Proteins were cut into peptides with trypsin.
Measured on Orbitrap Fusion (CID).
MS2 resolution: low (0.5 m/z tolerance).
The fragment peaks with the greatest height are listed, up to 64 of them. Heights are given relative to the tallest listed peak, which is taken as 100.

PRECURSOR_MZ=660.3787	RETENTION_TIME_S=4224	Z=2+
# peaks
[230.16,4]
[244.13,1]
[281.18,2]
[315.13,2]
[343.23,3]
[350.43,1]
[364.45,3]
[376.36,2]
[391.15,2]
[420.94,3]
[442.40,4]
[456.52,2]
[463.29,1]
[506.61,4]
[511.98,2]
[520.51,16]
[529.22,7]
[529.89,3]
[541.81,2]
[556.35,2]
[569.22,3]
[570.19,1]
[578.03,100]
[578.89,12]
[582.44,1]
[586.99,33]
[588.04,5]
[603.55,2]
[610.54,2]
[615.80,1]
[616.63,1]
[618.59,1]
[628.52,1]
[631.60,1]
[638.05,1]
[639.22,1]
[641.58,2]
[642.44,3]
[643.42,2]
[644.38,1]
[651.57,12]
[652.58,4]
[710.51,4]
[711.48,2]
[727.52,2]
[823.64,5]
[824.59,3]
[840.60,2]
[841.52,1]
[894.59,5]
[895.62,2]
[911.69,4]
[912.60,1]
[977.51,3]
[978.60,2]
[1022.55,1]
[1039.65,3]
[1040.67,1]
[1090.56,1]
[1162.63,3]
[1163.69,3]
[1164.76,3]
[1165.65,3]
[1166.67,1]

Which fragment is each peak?
578.03 -> b8^2, 520.51 -> b7^2, 651.57 -> precursor-H2O^2, 823.64 -> b5-NH3, 894.59 -> b6-NH3, 710.51 -> b4-NH3, 442.40 -> b2, 911.69 -> b6, 1039.65 -> b7, 343.23 -> b1, 977.51 -> y8, 824.59 -> b5-NH3 isotope, 391.15 -> y3-H2O, 840.60 -> b5, 711.48 -> b4-NH3 isotope, 978.60 -> y8 isotope, 895.62 -> b6-NH3 isotope, 1040.67 -> b7 isotope, 912.60 -> b6 isotope, 841.52 -> b5 isotope

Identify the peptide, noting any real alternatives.
[TMT6plex]-LVREIAQDF
Conf.: secure, 99%

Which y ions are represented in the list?
y8.

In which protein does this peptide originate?
Histone H3.3 (H3-3A, P84243), residues 71 to 79 (not unique: other genes encoding it, 3).

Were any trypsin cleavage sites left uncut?
Missed sites: 1, after R3.